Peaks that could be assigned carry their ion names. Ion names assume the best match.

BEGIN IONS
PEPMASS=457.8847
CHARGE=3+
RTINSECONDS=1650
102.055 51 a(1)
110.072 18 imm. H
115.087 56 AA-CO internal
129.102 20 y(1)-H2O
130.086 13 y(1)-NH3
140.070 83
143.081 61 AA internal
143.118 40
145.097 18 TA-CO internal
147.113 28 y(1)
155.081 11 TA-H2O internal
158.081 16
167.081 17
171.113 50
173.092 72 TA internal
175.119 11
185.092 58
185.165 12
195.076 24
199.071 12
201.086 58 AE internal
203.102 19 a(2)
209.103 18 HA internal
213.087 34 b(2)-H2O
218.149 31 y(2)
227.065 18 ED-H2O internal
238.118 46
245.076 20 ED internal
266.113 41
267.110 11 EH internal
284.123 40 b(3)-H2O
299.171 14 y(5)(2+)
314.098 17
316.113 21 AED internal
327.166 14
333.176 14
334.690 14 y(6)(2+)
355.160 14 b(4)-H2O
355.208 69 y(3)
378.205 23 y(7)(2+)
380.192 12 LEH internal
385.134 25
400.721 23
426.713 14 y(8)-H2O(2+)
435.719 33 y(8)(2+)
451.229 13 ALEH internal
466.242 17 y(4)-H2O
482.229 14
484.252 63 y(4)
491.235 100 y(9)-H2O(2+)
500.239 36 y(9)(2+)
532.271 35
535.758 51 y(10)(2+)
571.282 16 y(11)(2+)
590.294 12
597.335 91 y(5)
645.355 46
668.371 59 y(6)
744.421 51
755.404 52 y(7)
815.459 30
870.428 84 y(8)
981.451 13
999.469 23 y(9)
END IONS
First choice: ETAAEDSALEHAK (very high)
Molecular formula: C56H90N16O24
Calculated monoisotopic mass: 1370.6314 Da
Share of listed intensity explained: 67%
Bonds covered: 11 of 12
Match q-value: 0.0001
Species: Marchantia polymorpha
Observed mass: 1370.632 Da
Probably co-isolated: VAVLAQGEK/2 at m/z 457.77, with b(2) 171.11, y(3) 333.18, y(5) 532.27, y(6) 645.36, y(7) 744.42, y(8) 815.46

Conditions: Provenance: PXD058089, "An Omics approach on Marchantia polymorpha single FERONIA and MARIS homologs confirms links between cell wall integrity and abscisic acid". Sampled organism(s): Marchantia polymorpha. The study compares Marchantia polymorpha knock-down mutants of the FERONIA homolog (Mpfer-1) and the MARIS homolog (Mpmri-1) with wild-type Tak-1 and Tak-2 by transcriptomics and proteomics. It asks how these cell wall integrity components regulate defense and abscisic acid responses. Protease used: trypsin. Acquisition details: instrument Q Exactive Plus, fragmentation HCD.